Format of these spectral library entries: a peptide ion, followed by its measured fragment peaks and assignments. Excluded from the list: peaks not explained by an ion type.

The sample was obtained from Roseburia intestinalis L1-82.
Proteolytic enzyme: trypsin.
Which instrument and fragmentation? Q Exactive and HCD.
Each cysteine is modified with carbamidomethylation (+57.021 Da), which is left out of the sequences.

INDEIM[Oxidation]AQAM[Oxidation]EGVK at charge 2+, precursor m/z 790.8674
• 849.412:100 [y8]
• 472.204:91 [b4]
• 932.450:90 [y9-CH4SO]
• 996.448:88 [y9]
• 343.161:81 [b3]
• 359.119:80 [NDE internal]
• 650.317:62 [y6]
• 228.134:62 [b2]
• 230.077:54 [ND internal]
• 785.414:44 [y8-CH4SO]
• 245.077:42 [DE internal]
• 1045.534:38 [y10-CH4SO]
• 129.102:36 [y1-H2O]
• 778.378:36 [y7]
• 303.202:34 [y3]
• 147.113:34 [y1]
• 1109.533:33 [y10]
• 432.245:28 [y4]
• 455.176:28 [b4-NH3]
• 579.281:28 [y5]
• 586.320:27 [y6-CH4SO]
• 1289.605:26 [y12-CH4SO]
• 444.209:25 [a4]
• 211.108:23 [b2-NH3]
• 358.161:20 [DEI internal]
• 714.378:18 [y7-CH4SO]
• 130.086:18 [y1-NH3]
• 1353.606:18 [y12]
• 200.139:17 [a2]
• 326.134:16 [b3-NH3]
• 515.282:15 [y5-CH4SO]
• 1174.579:14 [y11-CH4SO]
• 1238.576:12 [y11]
• 261.127:11 [IM[Oxidation] internal]
• 758.869:11 [precursor-CH4SO++]
• 454.193:11 [b4-H2O]
• 761.351:11 [y7-NH3]
• 505.197:10 [DEIM[Oxidation] internal]
• 219.080:9 [M[Oxidation]A internal]
• 202.082:9 [ND-CO internal]
• 557.294:8 [a5]
• 498.729:8 [y9++]
• 347.138:8 [M[Oxidation]AQ internal]
• 585.289:7 [b5]
• 555.271:7 [y10++]
• 414.235:7 [y4-H2O]
• 466.730:7 [y9-CH4SO++]
Certainty: 99%

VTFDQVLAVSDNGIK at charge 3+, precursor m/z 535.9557
• 633.320:100 [y6]
• 803.425:96 [b7]
• 732.388:65 [y7]
• 120.081:56 [F immonium]
• 591.277:39 [b5]
• 201.123:36 [b2]
• 431.261:30 [y4]
• 391.161:28 [FDQ internal]
• 173.128:28 [a2]
• 690.344:27 [b6]
• 916.508:27 [y9]
• 129.102:26 [y1-H2O]
• 143.118:24 [AV-CO internal]
• 374.130:24 [SDNG internal]
• 573.266:21 [b5-H2O]
• 244.093:20 [DQ internal]
• 147.113:19 [y1]
• 546.289:18 [y5]
• 317.218:17 [y3]
• 249.123:16 [TF internal]
• 463.218:15 [b4]
• 672.334:15 [b6-H2O]
• 492.209:14 [TFDQ internal]
• 221.128:14 [TF-CO internal]
• 364.150:14 [TFD internal]
• 263.102:13 [FD internal]
• 343.161:12 [DQV internal]
• 171.113:12 [AV internal]
• 130.086:11 [y1-NH3]
• 183.113:11 [b2-H2O]
• 157.133:11 [LA-CO internal]
• 490.229:11 [FDQV internal]
• 330.181:11 [b3-H2O]
• 414.235:10 [y4-NH3]
• 185.128:9 [LA internal]
• 287.098:9 [DNG internal]
• 445.207:8 [b4-H2O]
• 785.417:8 [b7-H2O]
Certainty: 99%

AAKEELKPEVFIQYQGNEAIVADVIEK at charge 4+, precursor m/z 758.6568
• 773.440:100 [y7]
• 674.372:58 [y6]
• 886.524:50 [y8]
• 957.562:32 [y9]
• 742.411:30 [b13++]
• 286.139:27 [VAD internal]
• 642.345:27 [b6]
• 233.165:24 [FI-CO internal]
• 621.840:23 [b11++]
• 389.239:23 [y3]
• 603.334:22 [y5]
• 292.129:21 [QY internal]
• 326.171:20 [PEV internal]
• 488.308:20 [y4]
• 261.159:20 [FI internal]
• 227.102:19 [PE internal]
• 770.441:18 [b7]
• 276.155:18 [y2]
• 692.353:17 [b18+++]
• 258.145:16 [y2-H2O]
• 678.381:16 [b12++]
• 399.224:15 [IVAD internal]
• 1257.672:13 [y12]
• 529.262:13 [b5]
• 385.207:12 [VADV internal]
• 1355.757:12 [b12]
• 400.219:12 [b4]
• 301.114:12 [GNE internal]
• 823.943:10 [b14++]
• 1242.672:10 [b11]
• 244.093:10 [NE internal]
• 1086.603:9 [y10]
• 473.240:9 [PEVF internal]
• 1095.606:9 [b10]
• 213.160:9 [IV internal]
• 226.082:9 [NE-H2O internal]
• 548.307:8 [b10++]
• 586.324:8 [PEVFI internal]
• 500.271:8 [KEEL internal]
• 360.228:8 [VFI internal]
• 242.150:7 [IQ internal]
• 283.103:7 [GNE-H2O internal]
• 1483.820:7 [b13]
• 315.130:6 [NEA internal]
Certainty: 99%

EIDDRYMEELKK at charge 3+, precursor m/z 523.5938
• 129.102:100 [y1-H2O]
• 663.821:40 [y10++]
• 215.139:37 [a2]
• 136.076:35 [Y immonium]
• 147.113:31 [y1]
• 611.278:29 [b5-H2O]
• 130.086:21 [y1-NH3]
• 774.342:20 [b6-H2O]
• 275.207:18 [y2]
• 1052.434:16 [b8]
• 646.377:14 [y5]
• 242.186:12 [LK internal]
• 606.308:12 [y9++]
• 225.123:11 [b2-H2O]
• 388.292:9 [y3]
• 548.796:8 [y8++]
• 517.334:7 [y4]
• 201.123:7 [ID-CO internal]
• 905.383:6 [b7-H2O]
• 257.197:5 [y2-H2O]
• 628.365:4 [y5-H2O]
• 654.819:4 [y10-H2O++]
• 250.165:4 [y4-H2O++]
• 340.150:4 [b3-H2O]
• 371.229:4 [ELK internal]
• 387.161:4 [DDR internal]
• 229.118:4 [ID internal]
Certainty: 99%

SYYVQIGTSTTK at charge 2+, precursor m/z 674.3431
• 136.076:100 [Y immonium]
• 223.107:90 [a2]
• 251.102:53 [b2]
• 594.309:34 [y6]
• 414.165:29 [b3]
• 707.392:25 [y7]
• 235.144:24 [YV-CO internal]
• 835.451:23 [y8]
• 934.519:21 [y9]
• 818.424:21 [y8-NH3]
• 1097.583:15 [y10]
• 129.102:13 [y1-H2O]
• 263.139:10 [YV internal]
• 391.197:8 [YVQ internal]
• 436.239:8 [y4]
• 248.160:8 [y2]
• 228.134:7 [VQ internal]
• 147.113:6 [y1]
• 817.439:6 [y8-H2O]
• 537.287:6 [y5]
• 349.208:6 [y3]
• 101.071:6 [Q immonium]
• 409.223:5 [y8-H2O++]
• 513.232:4 [b4]
• 576.298:3 [y6-H2O]
• 130.086:3 [y1-NH3]
• 299.139:3 [YY-CO internal]
• 214.155:3 [QI-CO internal]
• 327.134:2 [YY internal]
• 242.149:2 [QI internal]
• 230.150:2 [y2-H2O]
• 485.239:2 [a4]
• 689.388:2 [y7-H2O]
• 189.086:2 [TS internal]
• 396.155:2 [b3-H2O]
• 418.228:2 [y8++]
• 1079.569:2 [y10-H2O]
• 400.217:1 [QIGT internal]
• 159.076:1 [GT internal]
• 916.509:1 [y9-H2O]
Certainty: 99%